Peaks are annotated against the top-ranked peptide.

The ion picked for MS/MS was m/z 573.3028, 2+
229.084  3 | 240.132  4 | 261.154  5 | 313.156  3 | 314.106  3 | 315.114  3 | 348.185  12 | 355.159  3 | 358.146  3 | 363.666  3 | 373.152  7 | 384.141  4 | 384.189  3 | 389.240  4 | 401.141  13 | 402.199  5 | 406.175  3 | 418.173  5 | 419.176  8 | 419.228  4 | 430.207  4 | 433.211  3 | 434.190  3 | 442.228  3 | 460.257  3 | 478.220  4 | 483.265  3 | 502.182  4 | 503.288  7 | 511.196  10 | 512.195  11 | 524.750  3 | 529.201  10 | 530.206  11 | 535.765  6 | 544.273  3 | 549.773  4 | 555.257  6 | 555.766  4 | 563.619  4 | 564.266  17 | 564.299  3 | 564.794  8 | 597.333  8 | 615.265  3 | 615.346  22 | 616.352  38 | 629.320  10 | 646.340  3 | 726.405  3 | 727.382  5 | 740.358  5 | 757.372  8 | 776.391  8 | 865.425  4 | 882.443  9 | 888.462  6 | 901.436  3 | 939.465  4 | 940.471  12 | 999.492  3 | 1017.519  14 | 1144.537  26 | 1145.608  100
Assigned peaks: 389.240: y3 +LEK, 646.340: y5 +EQ, 888.462: y7 +LE, 1017.519: y8 +E, 629.320: b5, 757.372: b6 +Q, 999.492: b8 +LE, 240.132: b2-H2O, 740.358: b6-NH3, 564.299: precursor-H2O^2, 564.794: precursor-NH3^2, 1145.608: precursor
First choice: KELEEQLEK
Estimated confidence: likely
Alternative assignments: -

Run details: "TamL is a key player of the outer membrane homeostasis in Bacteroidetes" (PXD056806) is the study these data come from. Sample source (organism): Flavobacterium johnsoniae. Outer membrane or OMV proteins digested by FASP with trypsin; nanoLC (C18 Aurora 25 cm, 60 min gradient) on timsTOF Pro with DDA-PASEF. Sample details: medium: CYE medium. Protease for the digest: trypsin. Acquired on timsTOF Pro.